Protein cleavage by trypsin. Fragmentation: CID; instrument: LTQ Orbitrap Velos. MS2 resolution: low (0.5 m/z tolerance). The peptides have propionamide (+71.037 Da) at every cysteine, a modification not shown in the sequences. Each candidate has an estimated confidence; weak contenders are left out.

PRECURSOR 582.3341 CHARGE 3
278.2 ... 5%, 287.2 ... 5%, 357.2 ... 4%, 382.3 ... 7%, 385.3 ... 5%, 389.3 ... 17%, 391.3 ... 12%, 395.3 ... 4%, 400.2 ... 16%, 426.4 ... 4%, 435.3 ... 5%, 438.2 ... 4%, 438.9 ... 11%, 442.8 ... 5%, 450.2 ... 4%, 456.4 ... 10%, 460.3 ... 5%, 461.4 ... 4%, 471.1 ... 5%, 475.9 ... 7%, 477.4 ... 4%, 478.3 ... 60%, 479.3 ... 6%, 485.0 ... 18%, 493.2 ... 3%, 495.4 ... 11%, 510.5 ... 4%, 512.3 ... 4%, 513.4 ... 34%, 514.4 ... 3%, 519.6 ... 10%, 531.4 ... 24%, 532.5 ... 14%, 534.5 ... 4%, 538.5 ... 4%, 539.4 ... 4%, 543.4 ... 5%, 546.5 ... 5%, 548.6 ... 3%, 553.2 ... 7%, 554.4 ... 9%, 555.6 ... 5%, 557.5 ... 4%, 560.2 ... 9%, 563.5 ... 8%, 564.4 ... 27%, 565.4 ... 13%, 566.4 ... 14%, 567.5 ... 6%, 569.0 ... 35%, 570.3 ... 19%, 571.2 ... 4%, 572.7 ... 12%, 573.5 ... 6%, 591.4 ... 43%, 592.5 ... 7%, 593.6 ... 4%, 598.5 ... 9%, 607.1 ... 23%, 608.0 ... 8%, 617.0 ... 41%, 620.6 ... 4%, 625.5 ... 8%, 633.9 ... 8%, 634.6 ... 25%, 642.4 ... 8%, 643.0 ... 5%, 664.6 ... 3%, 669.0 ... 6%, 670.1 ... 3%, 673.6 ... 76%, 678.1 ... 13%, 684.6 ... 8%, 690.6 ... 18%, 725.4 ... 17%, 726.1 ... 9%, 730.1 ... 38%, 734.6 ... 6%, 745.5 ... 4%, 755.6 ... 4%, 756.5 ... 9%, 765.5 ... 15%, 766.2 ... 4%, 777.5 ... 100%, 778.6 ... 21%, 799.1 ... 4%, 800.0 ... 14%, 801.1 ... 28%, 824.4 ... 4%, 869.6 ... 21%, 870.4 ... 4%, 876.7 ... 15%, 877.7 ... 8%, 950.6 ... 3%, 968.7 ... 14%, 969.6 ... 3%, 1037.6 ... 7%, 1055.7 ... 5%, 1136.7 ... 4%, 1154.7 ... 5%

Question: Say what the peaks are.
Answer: 278.2 is y2, 391.3 is y3, 478.3 is y4, 591.4 is y5, 690.6 is y6, 777.5 is y7, 389.3 is y7^2+, 876.7 is y8, 438.9 is y8^2+, 617.0 is y12^2+, 673.6 is y13^2+, 730.1 is y14^2+, 765.5 is y15^2+, 801.1 is y16^2+, 287.2 is b4, 400.2 is b5, 513.4 is b6, 756.5 is b9, 869.6 is b10, 435.3 is b10^2+, 968.7 is b11, 485.0 is b11^2+, 1055.7 is b12, 1154.7 is b13, 634.6 is b14^2+, 678.1 is b15^2+, 800.0 is b17^2+, 460.3 is y4-H2O, 382.3 is b5-H2O, 566.4 is b7-H2O, 950.6 is b11-H2O, 1037.6 is b12-H2O, 1136.7 is b13-H2O, 569.0 is b13-H2O^2+, 625.5 is b14-H2O^2+, 495.4 is y9^2+ or b6-H2O, 479.3 is y4 isotope, 514.4 is b6 isotope, 567.5 is b7-H2O isotope, 592.5 is y5 isotope, 778.6 is y7 isotope, 870.4 is b10 isotope, 877.7 is y8 isotope, 969.6 is b11 isotope

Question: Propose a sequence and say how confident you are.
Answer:
  GSAALLAGDLVSVLSLMK	firm

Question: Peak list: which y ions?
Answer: y2, y3, y4, y5, y6, y7, y8, y12, y13, y14, y15 and y16.